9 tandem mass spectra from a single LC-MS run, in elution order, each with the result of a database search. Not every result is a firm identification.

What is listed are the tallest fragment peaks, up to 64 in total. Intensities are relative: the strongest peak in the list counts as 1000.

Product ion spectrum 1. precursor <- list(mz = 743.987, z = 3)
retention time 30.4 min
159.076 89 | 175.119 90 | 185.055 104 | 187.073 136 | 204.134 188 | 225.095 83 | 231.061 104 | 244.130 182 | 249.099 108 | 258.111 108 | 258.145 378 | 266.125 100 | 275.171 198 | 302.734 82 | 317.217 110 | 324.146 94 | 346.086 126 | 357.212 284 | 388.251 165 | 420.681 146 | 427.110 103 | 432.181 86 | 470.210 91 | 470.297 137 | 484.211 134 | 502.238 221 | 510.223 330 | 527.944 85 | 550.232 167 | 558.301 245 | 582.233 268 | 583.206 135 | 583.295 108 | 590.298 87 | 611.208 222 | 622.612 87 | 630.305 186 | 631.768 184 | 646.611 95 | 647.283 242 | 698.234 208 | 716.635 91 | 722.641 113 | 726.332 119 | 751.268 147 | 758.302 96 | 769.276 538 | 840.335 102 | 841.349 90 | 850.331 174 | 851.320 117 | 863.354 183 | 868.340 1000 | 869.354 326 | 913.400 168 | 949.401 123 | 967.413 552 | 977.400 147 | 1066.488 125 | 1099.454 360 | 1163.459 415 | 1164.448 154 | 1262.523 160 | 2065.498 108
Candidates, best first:
1. DDDQHSAVVVGENSEHSM[Oxidation]EK isolated at M+1 (prob. 99%)
PTMs: oxidation on M18; Taxon: Caenorhabditis elegans
Fragment ions:
159.076 internal-SA
187.073 internal-GE
231.061 b2
258.145 y2-H2O
266.125 internal-QH
324.146 y5^2+
346.086 b3
357.212 internal-SAVV
432.181 y7^2+
484.211 b9^2+
510.223 y4
582.233 y10^2+
611.208 b5
631.768 y11^2+
647.283 y5
698.234 b6
751.268 b7-H2O
758.302 y6-H2O
769.276 b7
850.331 b8-H2O
851.320 b8-NH3
863.354 y7
868.340 b8
913.400 y8-CH4SO
949.401 b9-H2O
967.413 b9
977.400 y8
1066.488 b10
1163.459 y10
1262.523 y11

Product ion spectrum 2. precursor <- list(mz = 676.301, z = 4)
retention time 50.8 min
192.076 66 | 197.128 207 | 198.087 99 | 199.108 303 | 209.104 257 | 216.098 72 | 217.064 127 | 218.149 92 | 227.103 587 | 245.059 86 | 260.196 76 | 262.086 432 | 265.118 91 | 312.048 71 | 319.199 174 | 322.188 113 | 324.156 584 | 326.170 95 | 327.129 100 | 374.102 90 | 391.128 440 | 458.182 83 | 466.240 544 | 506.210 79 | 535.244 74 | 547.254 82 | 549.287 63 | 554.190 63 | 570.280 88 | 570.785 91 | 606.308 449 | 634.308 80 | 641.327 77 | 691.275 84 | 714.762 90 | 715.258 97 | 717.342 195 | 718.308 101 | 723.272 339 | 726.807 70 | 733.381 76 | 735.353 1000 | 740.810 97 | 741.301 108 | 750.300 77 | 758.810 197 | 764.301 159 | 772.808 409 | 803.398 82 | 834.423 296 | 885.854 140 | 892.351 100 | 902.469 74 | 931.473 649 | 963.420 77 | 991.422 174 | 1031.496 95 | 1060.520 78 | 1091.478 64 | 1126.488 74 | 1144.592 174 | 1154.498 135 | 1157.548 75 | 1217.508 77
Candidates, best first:
1. M[Oxidation]NEYGTSGEHEHGVPEPVEGTETAK isolated at M+1 (prob. 99%)
PTMs: oxidation on M1; Taxon: Caenorhabditis elegans
Fragment ions:
197.128 internal-VP
198.087 b2-CH4SO
199.108 internal-PE-CO
218.149 y2
227.103 internal-PE
245.059 b2-NH3
262.086 b2
319.199 y3
324.156 internal-PEP
326.170 internal-VPE
327.129 b3-CH4SO
374.102 b3-NH3
391.128 b3
466.240 y9^2+
549.287 y5
554.190 b4
570.280 y11-H2O^2+
570.785 y11-H2O^2+ isotope
606.308 y6
714.762 b13-NH3^2+
715.258 b13-NH3^2+ isotope
717.342 y7-H2O
718.308 b20^3+
723.272 b13^2+
735.353 y7
764.301 b14-NH3^2+
772.808 b14^2+
834.423 y8
885.854 b16^2+
931.473 y9
1060.520 y10

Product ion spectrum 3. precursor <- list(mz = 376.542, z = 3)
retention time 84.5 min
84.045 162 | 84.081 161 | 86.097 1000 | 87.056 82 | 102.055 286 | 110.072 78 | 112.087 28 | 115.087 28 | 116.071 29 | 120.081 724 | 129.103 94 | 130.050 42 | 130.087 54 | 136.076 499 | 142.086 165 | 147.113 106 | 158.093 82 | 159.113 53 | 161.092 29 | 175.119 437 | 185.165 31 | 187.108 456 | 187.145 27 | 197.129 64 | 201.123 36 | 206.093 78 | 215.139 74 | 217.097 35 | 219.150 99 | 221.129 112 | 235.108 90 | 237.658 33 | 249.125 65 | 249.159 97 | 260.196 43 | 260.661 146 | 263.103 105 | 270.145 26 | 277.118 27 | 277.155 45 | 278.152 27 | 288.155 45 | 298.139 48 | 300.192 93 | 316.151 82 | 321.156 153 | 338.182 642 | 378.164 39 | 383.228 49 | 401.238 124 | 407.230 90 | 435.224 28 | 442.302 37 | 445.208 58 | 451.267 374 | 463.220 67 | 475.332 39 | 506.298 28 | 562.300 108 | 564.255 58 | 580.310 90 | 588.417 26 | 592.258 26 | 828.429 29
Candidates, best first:
1. IK[Carboxymethyl]TFEIYR (prob. 75%)
Fragment ions:
84.045 immonium E-H2O
86.097 immonium L/I
102.055 immonium E
112.087 immonium R-NH3
120.081 immonium F
136.076 immonium Y
142.086 b2-NH3^2+
158.093 y1-NH3
175.119 y1
201.123 b3^2+
221.129 internal-TF-CO
249.125 internal-TF
249.159 internal-IY-CO
270.145 internal-K[Carboxymethyl]T-H2O
277.118 internal-FE
277.155 internal-IY
288.155 internal-K[Carboxymethyl]T
300.192 b2
321.156 y2-NH3
338.182 y2
378.164 internal-TFE
383.228 b3-H2O
401.238 b3
435.224 internal-K[Carboxymethyl]TF
451.267 y3
562.300 y4-H2O
580.310 y4
828.429 y6

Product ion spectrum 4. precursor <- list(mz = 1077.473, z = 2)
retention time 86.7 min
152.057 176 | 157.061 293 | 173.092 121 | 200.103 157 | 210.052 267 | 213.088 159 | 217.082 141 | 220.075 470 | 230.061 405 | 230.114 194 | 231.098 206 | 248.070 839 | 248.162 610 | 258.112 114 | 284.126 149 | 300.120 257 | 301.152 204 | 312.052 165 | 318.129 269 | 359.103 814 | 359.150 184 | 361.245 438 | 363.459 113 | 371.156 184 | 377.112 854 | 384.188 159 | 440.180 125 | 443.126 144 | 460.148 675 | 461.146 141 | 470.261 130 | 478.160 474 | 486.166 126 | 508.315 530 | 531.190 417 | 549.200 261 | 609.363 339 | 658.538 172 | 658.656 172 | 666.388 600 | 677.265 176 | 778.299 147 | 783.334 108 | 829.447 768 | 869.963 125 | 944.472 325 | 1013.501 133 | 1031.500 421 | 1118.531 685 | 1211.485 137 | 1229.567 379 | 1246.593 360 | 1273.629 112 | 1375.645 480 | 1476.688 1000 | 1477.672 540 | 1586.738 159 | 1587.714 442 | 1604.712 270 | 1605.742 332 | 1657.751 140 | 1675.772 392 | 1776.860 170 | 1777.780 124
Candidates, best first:
1. C[Carbamidomethyl]SETAQTEQSSDYGTFLTK isolated at M+1 (prob. 99%)
PTMs: carbamidomethylation on C1; Taxon: Caenorhabditis elegans
Fragment ions:
173.092 internal-TA
200.103 internal-AQ
213.088 internal-ET-H2O
217.082 internal-SE
220.075 a2
230.061 b2-H2O
230.114 internal-QT
231.098 internal-ET
248.070 b2
248.162 y2
300.120 internal-SET-H2O
301.152 internal-TAQ
318.129 internal-SET
359.103 b3-H2O
361.245 y3
377.112 b3
460.148 b4-H2O
478.160 b4
508.315 y4
531.190 b5-H2O
549.200 b5
609.363 y5
666.388 y6
677.265 b6
778.299 b7
829.447 y7
944.472 y8
1013.501 y9-H2O
1031.500 y9
1118.531 y10
1229.567 y11-NH3
1246.593 y11
1375.645 y12
1476.688 y13
1586.738 y14-H2O
1587.714 y14-NH3
1604.712 y14
1657.751 y15-H2O
1675.772 y15
1776.860 y16

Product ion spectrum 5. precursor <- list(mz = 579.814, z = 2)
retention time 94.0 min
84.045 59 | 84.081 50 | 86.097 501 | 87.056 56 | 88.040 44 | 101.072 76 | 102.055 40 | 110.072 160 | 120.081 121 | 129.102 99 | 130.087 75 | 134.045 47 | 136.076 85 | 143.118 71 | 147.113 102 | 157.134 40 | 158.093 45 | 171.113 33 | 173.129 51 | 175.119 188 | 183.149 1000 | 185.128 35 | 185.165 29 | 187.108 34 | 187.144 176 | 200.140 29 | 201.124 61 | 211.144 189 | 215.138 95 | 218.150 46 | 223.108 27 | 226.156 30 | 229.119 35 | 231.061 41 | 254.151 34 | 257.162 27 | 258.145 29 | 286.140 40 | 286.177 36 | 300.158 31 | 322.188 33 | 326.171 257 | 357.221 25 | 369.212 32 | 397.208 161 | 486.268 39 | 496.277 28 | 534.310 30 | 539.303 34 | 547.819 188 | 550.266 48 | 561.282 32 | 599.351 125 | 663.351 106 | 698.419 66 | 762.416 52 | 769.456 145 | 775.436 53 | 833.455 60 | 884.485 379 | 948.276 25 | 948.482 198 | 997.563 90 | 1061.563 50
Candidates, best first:
1. PIDAVIEM[Oxidation]VR (prob. 99%)
PTMs: oxidation on M8; Taxon: Caenorhabditis elegans
Fragment ions:
84.045 immonium E-H2O
86.097 immonium L/I
88.040 immonium D
102.055 immonium E
143.118 internal-AV-CO
158.093 y1-NH3
171.113 internal-AV
175.119 y1
183.149 a2
201.124 internal-ID-CO
211.144 b2
229.119 internal-ID
257.162 y2-NH3
286.140 internal-DAV
300.158 internal-IDA
326.171 b3
369.212 a4
397.208 b4
486.268 y4-CH4SO
496.277 b5
550.266 y4
599.351 y5-CH4SO
663.351 y5
698.419 y6-CH4SO
762.416 y6
769.456 y7-CH4SO
833.455 y7
884.485 y8-CH4SO
948.482 y8
997.563 y9-CH4SO
1061.563 y9

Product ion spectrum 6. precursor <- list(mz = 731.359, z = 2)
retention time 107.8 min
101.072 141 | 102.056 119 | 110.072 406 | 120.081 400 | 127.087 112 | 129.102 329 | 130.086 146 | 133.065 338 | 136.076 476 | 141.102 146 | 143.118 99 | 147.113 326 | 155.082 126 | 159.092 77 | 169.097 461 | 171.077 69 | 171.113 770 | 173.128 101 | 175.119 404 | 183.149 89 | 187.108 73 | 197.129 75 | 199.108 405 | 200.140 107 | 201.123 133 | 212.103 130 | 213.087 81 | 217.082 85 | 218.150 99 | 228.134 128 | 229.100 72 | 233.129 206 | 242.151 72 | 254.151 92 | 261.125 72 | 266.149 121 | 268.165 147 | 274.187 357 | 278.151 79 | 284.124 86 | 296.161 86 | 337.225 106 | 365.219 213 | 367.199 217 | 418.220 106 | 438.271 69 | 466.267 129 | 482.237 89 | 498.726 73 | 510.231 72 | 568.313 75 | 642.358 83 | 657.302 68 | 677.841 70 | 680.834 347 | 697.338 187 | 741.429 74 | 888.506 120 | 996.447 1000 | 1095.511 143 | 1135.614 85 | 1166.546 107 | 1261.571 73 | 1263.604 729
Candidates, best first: unassigned

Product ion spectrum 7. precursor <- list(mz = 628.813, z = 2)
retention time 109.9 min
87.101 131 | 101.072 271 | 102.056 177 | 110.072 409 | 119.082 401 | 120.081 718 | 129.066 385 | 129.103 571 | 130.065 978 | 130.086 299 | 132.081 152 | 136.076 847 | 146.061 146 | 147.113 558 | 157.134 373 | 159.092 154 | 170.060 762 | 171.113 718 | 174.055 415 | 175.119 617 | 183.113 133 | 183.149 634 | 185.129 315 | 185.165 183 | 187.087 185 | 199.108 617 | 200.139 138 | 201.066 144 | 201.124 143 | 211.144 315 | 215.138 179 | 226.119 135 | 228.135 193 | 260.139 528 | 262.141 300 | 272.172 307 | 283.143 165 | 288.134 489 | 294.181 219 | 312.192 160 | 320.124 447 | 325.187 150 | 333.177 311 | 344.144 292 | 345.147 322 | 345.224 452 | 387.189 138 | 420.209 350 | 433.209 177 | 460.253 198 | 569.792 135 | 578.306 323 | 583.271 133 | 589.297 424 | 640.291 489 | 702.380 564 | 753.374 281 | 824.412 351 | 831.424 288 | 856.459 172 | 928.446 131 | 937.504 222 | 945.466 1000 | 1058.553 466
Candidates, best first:
1. TW[Dioxidation]LAIGYSADK (prob. 90%)
PTMs: dioxidation on W2; Taxon: Caenorhabditis elegans
Fragment ions:
129.103 y1-H2O
130.086 y1-NH3
136.076 immonium Y
147.113 y1
159.092 immonium W
262.141 y2
320.124 b2
333.177 y3
420.209 y4
433.209 b3
460.253 y9-H2O^2+
583.271 y5
640.291 y6
753.374 y7
824.412 y8
937.504 y9

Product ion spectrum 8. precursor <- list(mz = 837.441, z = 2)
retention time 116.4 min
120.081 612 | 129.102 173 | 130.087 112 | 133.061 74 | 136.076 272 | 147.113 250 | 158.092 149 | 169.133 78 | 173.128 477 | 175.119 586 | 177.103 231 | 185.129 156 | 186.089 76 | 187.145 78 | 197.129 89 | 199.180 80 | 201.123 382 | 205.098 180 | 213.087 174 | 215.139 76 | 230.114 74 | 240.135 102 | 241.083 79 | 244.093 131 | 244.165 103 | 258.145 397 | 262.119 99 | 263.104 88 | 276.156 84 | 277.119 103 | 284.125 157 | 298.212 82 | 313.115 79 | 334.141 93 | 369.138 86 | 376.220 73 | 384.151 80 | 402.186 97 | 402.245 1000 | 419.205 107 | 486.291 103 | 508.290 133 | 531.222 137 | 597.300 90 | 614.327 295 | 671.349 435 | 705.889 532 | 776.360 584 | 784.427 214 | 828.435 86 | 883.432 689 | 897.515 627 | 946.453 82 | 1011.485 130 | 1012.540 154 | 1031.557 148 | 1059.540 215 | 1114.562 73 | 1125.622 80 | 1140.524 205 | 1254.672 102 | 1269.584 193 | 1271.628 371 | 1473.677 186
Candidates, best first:
1. FDREIDIGIPDAVGR isolated at M+1 (prob. 99%)
PTMs: none
Fragment ions:
120.081 immonium F
158.092 y1-NH3
175.119 y1
213.087 internal-PD
263.104 b2
284.125 internal-PDA
402.245 y4
419.205 b3
531.222 b4-NH3
597.300 y6-NH3
614.327 y6
705.889 y13^2+
776.360 b6
784.427 y8
828.435 precursor-NH3^2+
897.515 y9
946.453 b8
1012.540 y10
1031.557 a9
1059.540 b9
1125.622 y11
1254.672 y12
1271.628 b11

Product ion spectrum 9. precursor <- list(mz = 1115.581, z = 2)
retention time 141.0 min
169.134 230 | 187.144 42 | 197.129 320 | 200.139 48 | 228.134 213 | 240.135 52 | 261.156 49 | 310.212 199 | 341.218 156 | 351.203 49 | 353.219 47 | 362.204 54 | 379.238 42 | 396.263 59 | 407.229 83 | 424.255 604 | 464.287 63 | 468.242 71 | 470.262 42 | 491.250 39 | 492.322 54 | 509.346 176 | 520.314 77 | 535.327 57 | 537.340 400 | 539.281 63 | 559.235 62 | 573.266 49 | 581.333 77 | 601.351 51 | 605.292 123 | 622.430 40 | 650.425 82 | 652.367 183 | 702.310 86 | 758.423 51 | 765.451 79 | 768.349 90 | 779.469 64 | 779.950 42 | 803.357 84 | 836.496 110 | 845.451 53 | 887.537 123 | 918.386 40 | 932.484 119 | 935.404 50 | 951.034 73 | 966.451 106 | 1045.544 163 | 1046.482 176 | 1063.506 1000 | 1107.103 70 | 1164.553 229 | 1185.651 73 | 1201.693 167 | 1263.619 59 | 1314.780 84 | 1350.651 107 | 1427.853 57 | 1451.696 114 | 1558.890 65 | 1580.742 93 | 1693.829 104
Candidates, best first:
1. PVLNILETSVTPPTYNETNK (prob. 99%)
PTMs: none; Taxon: Caenorhabditis elegans
Fragment ions:
169.134 a2
197.129 b2
200.139 internal-LN-CO
228.134 internal-LN
261.156 y2
310.212 b3
341.218 internal-LNI
362.204 y3
396.263 a4
407.229 b4-NH3
424.255 b4
470.262 internal-NILE
491.250 y4
509.346 a5
520.314 b5-NH3
537.340 b5
573.266 internal-PPTYN
605.292 y5
622.430 a6
650.425 b6
702.310 internal-PPTYNE
768.349 y6
779.469 b7
966.451 y8
1046.482 y9-NH3
1063.506 y9
1164.553 y10
1263.619 y11
1350.651 y12
1451.696 y13
1580.742 y14
1693.829 y15

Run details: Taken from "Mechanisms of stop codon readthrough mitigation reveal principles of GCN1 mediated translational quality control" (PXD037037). The study covers Caenorhabditis elegans and Homo sapiens. The digestion used trypsin. Spectra were acquired by HCD fragmentation; the instrument was Q Exactive HF.